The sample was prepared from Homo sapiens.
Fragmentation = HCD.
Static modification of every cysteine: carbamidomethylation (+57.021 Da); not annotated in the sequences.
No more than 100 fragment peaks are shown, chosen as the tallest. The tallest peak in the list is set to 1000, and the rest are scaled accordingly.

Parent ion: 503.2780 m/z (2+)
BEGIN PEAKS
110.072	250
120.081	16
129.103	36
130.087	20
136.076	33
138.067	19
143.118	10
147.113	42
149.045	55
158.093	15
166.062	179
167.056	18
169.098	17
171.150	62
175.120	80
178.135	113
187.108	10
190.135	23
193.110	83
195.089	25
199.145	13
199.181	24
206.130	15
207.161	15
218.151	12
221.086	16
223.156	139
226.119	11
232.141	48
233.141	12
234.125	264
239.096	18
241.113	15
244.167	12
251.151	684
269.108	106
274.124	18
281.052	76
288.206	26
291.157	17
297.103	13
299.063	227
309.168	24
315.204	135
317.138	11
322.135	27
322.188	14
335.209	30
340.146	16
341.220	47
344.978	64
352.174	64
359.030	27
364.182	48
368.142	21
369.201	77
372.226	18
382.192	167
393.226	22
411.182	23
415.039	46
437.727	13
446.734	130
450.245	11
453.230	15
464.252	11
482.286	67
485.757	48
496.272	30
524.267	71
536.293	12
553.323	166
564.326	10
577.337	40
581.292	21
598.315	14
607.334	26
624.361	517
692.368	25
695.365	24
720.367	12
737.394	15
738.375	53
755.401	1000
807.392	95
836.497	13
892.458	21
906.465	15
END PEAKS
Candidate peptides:
- LHMAAIHGR (0.99)
Chemical formula: C43H72N16O10S
Mass error: +7.6 ppm
Cleavages seen: 8 of 8
Species: Homo sapiens
Order not shown by the fragments: none
What each peak is: {"y1 +R": 175.120, "y2 +G": 232.141, "y3 +H": 369.201, "y4 +I": 482.286, "y5 +A": 553.323, "y6 +A": 624.361, "y7 +M": 755.401, "y8 +H": 892.458, "y8 2+": 446.734, "b2 +LH": 251.151, "b3 +M": 382.192, "b4 +A": 453.230, "b5 +A": 524.267, "y1-NH3": 158.093, "y3-NH3": 352.174, "y5-NH3": 536.293, "y6-NH3": 607.334, "y7-NH3": 738.375, "b2-H2O": 233.141, "b3-H2O": 364.182, "a2": 223.156, "a5": 496.272, "internal HG": 195.089, "internal HM-CO": 241.113, "internal HM": 269.108, "internal MAA": 274.124, "internal AIH": 322.188, "internal HMA": 340.146, "internal AAIH": 393.226, "internal HMAA": 411.182, "Imm-H": 110.072}